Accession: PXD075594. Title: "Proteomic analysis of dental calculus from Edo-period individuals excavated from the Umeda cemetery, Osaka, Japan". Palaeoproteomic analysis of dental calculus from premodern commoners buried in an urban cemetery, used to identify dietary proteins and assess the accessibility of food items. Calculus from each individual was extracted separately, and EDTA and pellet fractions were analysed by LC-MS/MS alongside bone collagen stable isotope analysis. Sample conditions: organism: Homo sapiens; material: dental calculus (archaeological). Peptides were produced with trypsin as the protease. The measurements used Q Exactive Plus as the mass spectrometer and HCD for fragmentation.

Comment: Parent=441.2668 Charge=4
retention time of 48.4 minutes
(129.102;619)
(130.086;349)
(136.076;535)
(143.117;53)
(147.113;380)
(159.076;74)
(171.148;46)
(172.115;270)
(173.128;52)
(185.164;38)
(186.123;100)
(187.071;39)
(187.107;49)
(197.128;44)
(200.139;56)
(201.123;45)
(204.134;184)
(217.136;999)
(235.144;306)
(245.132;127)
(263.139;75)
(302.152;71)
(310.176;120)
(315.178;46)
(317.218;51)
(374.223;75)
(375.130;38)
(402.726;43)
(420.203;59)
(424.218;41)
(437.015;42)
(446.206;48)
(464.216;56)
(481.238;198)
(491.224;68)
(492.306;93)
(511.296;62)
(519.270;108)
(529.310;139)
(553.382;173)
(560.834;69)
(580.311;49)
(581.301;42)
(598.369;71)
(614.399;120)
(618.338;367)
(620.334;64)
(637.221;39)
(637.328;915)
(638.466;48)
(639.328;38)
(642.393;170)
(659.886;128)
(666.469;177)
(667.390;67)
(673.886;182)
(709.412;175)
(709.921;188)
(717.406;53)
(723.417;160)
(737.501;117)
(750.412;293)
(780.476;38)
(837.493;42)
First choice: SARITIHSARPGVVIGK, probability 99%
Chemical formula: C77H136N26O21
Calculated mass: 1761.0373 Da
Precursor error: +0.4 ppm
Share of listed intensity explained: 31%
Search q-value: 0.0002
Neutral mass: 1761.038 Da
Order not fixed by the main ion series: S1-A2, I4-T5, S8-V13
Peak assignments: y1-H2O at 129.102 | y1-NH3 at 130.086 | y1 at 147.113 | b2 at 159.076 | y2-H2O at 186.123 | y2-NH3 at 187.107 | y2 at 204.134 | b3 at 315.178 | y3 at 317.218 | y11³⁺ at 374.223 | parent-NH3⁴⁺ at 437.015 | y10²⁺ at 492.306 | b5-H2O at 511.296 | b5 at 529.310 | y11²⁺ at 560.834 | a6 at 614.399 | b6 at 642.393 | b13²⁺ at 673.886 | b14²⁺ at 723.417